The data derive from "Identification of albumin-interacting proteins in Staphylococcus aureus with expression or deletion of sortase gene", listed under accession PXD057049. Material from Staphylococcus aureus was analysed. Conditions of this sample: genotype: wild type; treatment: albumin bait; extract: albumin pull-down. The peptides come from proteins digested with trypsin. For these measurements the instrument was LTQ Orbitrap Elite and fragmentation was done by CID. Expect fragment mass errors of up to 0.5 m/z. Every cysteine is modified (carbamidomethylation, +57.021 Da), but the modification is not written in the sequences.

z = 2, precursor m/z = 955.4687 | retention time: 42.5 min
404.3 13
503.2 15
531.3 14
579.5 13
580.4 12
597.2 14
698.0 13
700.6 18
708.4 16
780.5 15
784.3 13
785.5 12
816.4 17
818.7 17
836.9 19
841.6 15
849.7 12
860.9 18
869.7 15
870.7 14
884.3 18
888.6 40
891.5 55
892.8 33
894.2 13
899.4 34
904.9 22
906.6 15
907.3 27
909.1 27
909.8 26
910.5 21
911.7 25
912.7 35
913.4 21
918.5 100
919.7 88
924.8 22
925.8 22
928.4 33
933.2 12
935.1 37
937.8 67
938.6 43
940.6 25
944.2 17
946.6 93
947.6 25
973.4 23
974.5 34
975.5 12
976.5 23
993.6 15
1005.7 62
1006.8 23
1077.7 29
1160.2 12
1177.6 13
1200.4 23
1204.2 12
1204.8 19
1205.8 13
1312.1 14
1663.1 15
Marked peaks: 404.3 [b3-NH3] | 503.2 [b4-NH3] | 579.5 [y5] | 708.4 [y6] | 816.4 [b7-H2O] | 891.5 [y16++] | 918.5 [y8] | 946.6 [p-H2O++] | 974.5 [b9-H2O] | 975.5 [b9-H2O isotope] | 1005.7 [y9] | 1006.8 [y9 isotope] | 1204.8 [y11] | 1205.8 [y11 isotope]
Best hit: QYEVGEQASPIEFVTGR [fairly confident, 90%]
Modified residues: none
Elemental formula: C84H128N22O29
Mass error: +0.6 ppm
Matched intensity: 30%
Precursor neutral mass: 1908.923 Da